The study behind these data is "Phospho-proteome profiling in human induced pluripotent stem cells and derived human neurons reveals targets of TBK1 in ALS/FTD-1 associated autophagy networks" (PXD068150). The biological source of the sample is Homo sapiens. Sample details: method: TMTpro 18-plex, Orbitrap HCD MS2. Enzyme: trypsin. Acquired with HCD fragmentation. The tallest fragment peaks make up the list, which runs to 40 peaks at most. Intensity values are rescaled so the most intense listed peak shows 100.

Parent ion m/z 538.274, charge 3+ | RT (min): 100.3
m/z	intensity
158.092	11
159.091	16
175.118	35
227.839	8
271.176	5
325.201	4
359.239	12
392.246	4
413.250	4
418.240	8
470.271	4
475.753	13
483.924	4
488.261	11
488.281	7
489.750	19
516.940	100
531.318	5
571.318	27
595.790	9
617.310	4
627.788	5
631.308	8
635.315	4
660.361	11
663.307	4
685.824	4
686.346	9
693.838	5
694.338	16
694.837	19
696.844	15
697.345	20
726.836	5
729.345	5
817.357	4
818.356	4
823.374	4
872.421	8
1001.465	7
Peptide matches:
  [+304.2071]-SREWDM[+15.9949]EALR (99%)
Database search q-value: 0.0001
Protein: Cytoskeleton-associated protein 4 (CKAP4, Q07065)
Organism: Homo sapiens
Neutral mass: 1611.800 Da
Marked peaks:
m/z 158.09: y(1)-17
m/z 159.09: immonium W
m/z 175.12: y(1)
m/z 271.18: y(2)-17
m/z 359.24: y(3)
m/z 392.25: b(1)
m/z 470.27: y(4)-18
m/z 488.28: y(4)
m/z 489.75: b(5)(2+)
m/z 516.94: precursor-64(3+)
m/z 531.32: b(2)-17
m/z 571.32: y(5)-64
m/z 617.31: y(5)-18
m/z 627.79: b(7)(2+)
m/z 635.32: y(5)
m/z 660.36: b(3)-17
m/z 663.31: b(8)(2+)
m/z 686.35: y(6)-64
m/z 872.42: y(7)-64
m/z 1001.47: y(8)-64